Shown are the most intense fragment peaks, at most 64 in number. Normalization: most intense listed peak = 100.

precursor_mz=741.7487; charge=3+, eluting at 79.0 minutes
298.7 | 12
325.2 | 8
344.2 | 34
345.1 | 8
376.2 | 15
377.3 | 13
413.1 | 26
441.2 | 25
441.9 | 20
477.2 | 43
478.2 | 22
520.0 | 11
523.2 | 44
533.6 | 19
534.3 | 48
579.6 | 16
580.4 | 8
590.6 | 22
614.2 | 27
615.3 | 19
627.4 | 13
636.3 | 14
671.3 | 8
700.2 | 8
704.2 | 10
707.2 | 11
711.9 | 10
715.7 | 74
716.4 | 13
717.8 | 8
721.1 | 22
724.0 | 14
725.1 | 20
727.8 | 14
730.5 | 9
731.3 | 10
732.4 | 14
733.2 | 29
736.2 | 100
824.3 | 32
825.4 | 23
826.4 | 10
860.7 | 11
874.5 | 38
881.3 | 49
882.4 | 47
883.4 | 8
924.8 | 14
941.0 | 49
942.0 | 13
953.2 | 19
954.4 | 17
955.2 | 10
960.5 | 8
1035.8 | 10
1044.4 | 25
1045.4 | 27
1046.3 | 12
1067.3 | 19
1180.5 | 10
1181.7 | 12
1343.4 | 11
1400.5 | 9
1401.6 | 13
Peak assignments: y6 at 881.3; y7^2 at 523.2; y2 at 477.2; b1 at 344.2; y5 at 824.3; y3 at 614.2; a2 or y5^2 at 413.1; b2 at 441.2; y7 at 1044.4; b8^2 at 590.6; b7^2 at 533.6; b6 at 953.2; y8^2 at 579.6; y1 at 376.2; y9^2 at 636.3; b14^2 at 924.8; y11-H2O^2 at 732.4; b10^2 at 700.2
Matches: {"[TMT6plex]-NPWDPNILYGPLHTK[TMT6plex]": "99%"}
Formula: C99[13C]8H161N23[15N]2O26; Precursor error: -0.5 ppm; Share of listed intensity explained: 33%; From protein: Alpha-aminoadipic semialdehyde dehydrogenase (Aldh7a1, Q9DBF1); Protein positions: 361-375; Species: Mus musculus; Measured neutral mass: 2222.224 Da; Peptide ends: one end was not made by the enzyme; Order not shown by the fragments: W3-N6, P11-L12

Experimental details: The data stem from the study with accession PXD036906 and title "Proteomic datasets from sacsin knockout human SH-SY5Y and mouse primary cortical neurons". Species sampled: Mus musculus. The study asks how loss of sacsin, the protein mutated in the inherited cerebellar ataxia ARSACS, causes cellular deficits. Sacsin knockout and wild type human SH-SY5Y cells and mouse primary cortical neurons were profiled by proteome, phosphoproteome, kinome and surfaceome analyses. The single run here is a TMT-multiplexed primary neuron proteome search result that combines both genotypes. Digested with trypsin. Fragmentation = CID. Low-resolution MS/MS; allow 0.5 m/z on fragment masses.